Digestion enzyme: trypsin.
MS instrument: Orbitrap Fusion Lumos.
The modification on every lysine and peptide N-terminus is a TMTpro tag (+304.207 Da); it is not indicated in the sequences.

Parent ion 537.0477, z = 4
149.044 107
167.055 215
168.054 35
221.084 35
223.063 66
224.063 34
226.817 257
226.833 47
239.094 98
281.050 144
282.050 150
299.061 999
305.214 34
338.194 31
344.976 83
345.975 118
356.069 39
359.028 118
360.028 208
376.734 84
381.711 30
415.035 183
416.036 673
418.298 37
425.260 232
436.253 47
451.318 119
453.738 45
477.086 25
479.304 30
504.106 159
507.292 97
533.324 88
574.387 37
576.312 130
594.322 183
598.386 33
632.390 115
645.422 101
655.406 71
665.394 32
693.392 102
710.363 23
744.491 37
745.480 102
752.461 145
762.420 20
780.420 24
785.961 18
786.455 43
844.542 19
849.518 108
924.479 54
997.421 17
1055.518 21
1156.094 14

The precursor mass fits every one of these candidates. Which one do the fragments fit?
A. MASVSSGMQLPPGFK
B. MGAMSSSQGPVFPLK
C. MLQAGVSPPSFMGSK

MASVSSGMQLPPGFK, listed as A. The counts of b and y ions that match are 14 for A, 2 for B and 2 for C.

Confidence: 99%
Peaks accounted for: 305.214 (cleaved tag); 376.734 (y4++); 425.260 (y5++); 436.253 (b1); 451.318 (y1); 507.292 (b2); 576.312 (b3-H2O); 594.322 (b3); 598.386 (y2); 655.406 (y3); 665.394 (a4); 693.392 (b4); 752.461 (y4); 780.420 (b5); 849.518 (y5); 924.479 (b7); 1055.518 (b8)